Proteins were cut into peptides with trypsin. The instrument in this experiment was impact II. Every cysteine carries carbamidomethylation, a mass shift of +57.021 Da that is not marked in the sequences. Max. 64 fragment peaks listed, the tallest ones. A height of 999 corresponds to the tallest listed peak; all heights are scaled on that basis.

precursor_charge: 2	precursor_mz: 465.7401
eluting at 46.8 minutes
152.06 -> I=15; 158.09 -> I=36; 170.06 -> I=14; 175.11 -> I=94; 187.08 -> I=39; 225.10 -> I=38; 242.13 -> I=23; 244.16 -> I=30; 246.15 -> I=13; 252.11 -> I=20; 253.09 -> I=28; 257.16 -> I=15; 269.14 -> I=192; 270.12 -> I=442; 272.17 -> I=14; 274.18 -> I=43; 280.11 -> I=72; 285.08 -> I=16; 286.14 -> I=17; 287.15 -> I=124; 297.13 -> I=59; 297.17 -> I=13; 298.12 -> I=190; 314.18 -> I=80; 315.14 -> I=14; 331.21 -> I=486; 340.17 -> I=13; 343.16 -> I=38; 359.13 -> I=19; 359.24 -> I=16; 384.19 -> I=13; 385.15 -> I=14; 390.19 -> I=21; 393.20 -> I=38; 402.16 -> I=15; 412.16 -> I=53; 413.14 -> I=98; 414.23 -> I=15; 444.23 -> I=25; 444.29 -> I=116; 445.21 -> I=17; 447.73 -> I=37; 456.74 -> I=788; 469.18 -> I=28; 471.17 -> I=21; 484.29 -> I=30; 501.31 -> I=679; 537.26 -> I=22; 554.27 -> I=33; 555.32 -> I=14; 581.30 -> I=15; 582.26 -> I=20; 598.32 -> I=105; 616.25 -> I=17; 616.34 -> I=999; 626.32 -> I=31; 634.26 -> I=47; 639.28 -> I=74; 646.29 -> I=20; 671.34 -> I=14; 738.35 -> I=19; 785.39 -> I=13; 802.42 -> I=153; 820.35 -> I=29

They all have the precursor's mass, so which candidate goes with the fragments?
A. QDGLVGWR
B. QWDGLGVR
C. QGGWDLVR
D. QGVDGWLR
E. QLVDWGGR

QWDGLGVR, listed as B. Number of matched b and y ions: 1 for A, 7 for B, 2 for C, 1 for D and 1 for E.

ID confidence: almost certain, 99%
What each peak is: 175.11 y(1); 257.16 y(2)-NH3; 274.18 y(2); 286.14 int(DGL); 287.15 a(2); 297.13 b(2)-H2O; 298.12 b(2)-NH3; 314.18 y(3)-NH3; 315.14 b(2); 331.21 y(3); 343.16 int(DGLG); 393.20 y(7)-NH3 2+; 412.16 b(3)-H2O; 413.14 b(3)-NH3; 444.29 y(4); 456.74 precursor-H2O 2+; 469.18 b(4)-H2O; 484.29 y(5)-NH3; 501.31 y(5); 582.26 b(5)-H2O; 598.32 y(6)-H2O; 616.34 y(6); 639.28 b(6)-H2O; 738.35 b(7)-H2O; 785.39 y(7)-NH3; 802.42 y(7)